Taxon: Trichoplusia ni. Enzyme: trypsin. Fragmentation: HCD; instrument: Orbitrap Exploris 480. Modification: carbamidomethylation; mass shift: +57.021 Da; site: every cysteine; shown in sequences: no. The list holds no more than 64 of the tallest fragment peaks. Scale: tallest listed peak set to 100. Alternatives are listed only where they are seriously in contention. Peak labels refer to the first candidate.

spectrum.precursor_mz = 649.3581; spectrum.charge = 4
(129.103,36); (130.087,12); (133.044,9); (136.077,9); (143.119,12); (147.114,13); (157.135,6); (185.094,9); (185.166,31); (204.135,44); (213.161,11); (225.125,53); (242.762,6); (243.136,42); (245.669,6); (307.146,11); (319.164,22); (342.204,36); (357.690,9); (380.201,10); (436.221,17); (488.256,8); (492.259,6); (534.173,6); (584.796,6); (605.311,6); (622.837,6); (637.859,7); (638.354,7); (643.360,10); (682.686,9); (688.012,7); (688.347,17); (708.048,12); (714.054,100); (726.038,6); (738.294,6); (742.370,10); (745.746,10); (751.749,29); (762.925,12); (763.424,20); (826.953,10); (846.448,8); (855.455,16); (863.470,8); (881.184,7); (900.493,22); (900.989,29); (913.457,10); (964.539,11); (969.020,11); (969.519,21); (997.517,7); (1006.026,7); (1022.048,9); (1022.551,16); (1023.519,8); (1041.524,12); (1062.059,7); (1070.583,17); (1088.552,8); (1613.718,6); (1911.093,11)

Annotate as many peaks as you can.
147.114,y1
204.135,y2
319.164,y3
637.859,y11(2+)
762.925,y13(2+)
826.953,y14(2+)
900.493,y15(2+)
964.539,y16(2+)
643.360,y16(3+)
1022.048,y17(2+)
714.054,y18(3+)
751.749,y19(3+)
243.136,b2
342.204,b3
129.103,y1-H2O
130.087,y1-NH3
1062.059,y18-NH3(2+)
225.125,b2-H2O
185.166,LV-CO internal
213.161,LV internal
488.256,PDKF internal
638.354,y11(2+) isotope
763.424,y13(2+) isotope
900.989,y15(2+) isotope
1022.551,y17(2+) isotope

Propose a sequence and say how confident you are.
1) (+42.01)-SLVIPDKFQHILRIMNTNIDGK | 99%

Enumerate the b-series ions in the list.
b2 and b3.

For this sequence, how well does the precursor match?
theoretical_mz=649.3585; error=-0.7 ppm.